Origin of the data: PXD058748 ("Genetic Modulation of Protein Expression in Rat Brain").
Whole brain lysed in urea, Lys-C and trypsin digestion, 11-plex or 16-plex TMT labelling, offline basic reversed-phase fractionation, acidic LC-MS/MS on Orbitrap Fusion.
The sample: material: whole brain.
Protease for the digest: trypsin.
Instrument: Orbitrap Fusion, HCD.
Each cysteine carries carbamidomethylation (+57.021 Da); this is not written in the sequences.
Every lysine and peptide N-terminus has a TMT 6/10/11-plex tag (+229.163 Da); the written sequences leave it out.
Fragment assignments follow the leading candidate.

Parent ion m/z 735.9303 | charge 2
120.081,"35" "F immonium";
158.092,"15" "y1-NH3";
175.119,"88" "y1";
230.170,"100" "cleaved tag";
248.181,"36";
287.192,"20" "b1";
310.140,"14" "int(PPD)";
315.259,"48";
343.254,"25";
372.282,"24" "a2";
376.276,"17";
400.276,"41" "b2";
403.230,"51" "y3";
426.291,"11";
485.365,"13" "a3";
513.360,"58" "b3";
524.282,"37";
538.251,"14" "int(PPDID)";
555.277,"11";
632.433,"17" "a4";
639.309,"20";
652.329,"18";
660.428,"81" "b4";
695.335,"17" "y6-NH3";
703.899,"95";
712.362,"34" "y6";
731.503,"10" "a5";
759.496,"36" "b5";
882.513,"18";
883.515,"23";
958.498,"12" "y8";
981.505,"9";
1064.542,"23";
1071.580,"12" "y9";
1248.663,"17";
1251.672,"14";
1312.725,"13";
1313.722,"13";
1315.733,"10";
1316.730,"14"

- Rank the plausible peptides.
  GLLFVPPDIDR
ID confidence: 0.99

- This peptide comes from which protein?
  Leucine-rich repeat and fibronectin type-III domain-containing protein 2 (Lrfn2, Q460M5), residues 42 to 52.

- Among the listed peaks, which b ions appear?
  b1, b2, b3, b4 and b5.

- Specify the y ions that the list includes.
  y1, y3, y6, y8 and y9.

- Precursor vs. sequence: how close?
  With a calculated m/z of 735.9295, the error comes to +1.0 ppm.